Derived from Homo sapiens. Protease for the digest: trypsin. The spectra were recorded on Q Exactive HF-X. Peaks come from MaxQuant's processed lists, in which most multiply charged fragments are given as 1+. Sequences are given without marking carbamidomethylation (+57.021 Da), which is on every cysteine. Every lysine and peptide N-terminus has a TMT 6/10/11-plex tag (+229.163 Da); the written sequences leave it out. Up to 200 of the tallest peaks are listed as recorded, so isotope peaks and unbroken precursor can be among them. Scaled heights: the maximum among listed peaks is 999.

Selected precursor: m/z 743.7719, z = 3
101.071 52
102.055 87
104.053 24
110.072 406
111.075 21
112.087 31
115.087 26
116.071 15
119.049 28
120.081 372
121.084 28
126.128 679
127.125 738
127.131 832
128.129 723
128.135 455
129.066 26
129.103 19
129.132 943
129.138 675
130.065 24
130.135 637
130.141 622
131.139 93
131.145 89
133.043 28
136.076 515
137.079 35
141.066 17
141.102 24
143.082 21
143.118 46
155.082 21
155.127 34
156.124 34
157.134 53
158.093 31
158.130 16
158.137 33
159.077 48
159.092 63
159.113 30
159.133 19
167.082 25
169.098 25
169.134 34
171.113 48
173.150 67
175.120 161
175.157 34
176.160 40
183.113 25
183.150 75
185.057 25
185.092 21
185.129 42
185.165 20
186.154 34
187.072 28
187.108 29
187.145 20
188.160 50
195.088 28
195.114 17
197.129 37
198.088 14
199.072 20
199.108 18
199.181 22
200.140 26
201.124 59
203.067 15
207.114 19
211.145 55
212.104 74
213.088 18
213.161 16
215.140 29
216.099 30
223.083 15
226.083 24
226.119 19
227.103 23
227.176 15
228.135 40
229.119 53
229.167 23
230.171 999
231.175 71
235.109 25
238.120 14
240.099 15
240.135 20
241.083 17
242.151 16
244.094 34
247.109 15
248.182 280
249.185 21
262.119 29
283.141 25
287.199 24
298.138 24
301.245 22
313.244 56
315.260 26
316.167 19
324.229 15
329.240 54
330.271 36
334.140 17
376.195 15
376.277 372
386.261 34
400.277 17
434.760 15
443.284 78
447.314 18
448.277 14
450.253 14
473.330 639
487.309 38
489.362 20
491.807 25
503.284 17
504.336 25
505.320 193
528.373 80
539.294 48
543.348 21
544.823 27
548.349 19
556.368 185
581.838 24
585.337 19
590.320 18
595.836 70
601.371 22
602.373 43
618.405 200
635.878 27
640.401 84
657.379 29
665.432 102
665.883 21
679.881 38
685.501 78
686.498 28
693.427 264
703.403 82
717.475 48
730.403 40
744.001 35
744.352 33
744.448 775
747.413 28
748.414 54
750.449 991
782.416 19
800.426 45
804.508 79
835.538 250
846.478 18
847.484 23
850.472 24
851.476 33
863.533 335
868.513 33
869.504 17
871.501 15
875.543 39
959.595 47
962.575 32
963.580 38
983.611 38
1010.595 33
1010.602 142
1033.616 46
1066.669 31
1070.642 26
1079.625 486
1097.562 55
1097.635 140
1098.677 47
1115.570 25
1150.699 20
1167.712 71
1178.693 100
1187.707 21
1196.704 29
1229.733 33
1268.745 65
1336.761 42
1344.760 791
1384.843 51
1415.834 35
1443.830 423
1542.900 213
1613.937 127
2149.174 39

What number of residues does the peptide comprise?
Its length is 17 residues.

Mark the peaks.
- 102.055: E immonium
- 110.072: H immonium
- 111.075: H immonium M+1
- 120.081: F immonium
- 121.084: F immonium M+1
- 126.128: reporter
- 127.125: reporter
- 127.131: reporter
- 128.129: reporter
- 128.135: reporter
- 129.132: reporter
- 129.138: reporter
- 130.135: reporter
- 130.141: reporter
- 131.139: reporter
- 131.145: reporter
- 230.171: tag ion
- 231.175: tag ion M+1
- 301.245: a1
- 329.240: b1
- 376.277: y1
- 443.284: b2
- 487.309: y2-H2O
- 505.320: y2
- 528.373: a3
- 556.368: b3
- 618.405: y3
- 665.432: a4
- 693.427: b4
- 717.475: y4
- 748.414: b13-NH3 2+
- 750.449: b5
- 804.508: y5
- 835.538: a6
- 863.533: b6
- 875.543: y6
- 962.575: y7
- 963.580: y7 M+1
- 1010.602: b7
- 1033.616: y8
- 1079.625: b8-H2O
- 1097.635: b8
- 1178.693: b9-H2O
- 1196.704: b9
- 1336.761: b11-H2O

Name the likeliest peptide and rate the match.
VNIHGIFSVASASVIEK, probability 99%

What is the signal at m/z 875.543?
m/z 875.543 is labelled y6, which refers to the last 6 residues (ASVIEK), charge 1+.

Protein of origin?
Heat shock 70 kDa protein 4L (HSPA4L, O95757), residues 484 to 500.